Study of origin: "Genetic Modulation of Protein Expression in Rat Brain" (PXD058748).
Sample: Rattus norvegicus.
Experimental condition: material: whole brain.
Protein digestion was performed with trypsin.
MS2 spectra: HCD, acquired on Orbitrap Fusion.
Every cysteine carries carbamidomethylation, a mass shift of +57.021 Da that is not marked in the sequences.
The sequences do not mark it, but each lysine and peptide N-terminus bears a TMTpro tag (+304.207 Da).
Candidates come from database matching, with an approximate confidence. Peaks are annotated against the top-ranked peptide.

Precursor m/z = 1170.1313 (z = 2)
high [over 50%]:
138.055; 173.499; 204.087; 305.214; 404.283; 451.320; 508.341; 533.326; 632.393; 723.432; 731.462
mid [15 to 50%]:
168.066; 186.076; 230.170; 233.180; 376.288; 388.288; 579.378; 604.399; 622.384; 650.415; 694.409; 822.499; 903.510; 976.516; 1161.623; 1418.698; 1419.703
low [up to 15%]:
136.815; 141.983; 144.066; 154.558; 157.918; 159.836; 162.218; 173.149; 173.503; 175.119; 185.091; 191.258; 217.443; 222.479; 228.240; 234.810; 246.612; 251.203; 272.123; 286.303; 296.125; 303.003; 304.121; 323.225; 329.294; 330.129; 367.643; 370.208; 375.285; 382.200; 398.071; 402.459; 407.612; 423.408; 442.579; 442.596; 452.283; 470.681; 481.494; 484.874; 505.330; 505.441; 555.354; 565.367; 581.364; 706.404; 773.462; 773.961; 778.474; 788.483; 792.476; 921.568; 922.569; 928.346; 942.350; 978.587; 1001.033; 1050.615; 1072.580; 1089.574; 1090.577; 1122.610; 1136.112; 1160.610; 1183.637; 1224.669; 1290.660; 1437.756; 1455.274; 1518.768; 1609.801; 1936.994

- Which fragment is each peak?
  451.320: y1 +K
508.341: y2 +G
622.384: y3 +N
723.432: y4 +T
822.499: y5 +V
921.568: y6 +V
1050.615: y7 +E
404.283: b1 +V
533.326: b2 +E
632.393: b3 +V
731.462: b4 +V
788.483: b5 +G
903.510: b6 +D
1089.574: b8 +GE
1160.610: b9 +A
1418.698: b11 +EE
706.404: y4-17
376.288: a1
505.330: a2
604.399: a3
1161.623: parent-17^2
272.123: internal VGD
330.129: internal EAE
305.214: cleaved tag
922.569: y6+i
1419.703: b11+i

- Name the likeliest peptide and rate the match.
  VEVVGDGEAEEVVTNGK (firm, 99%)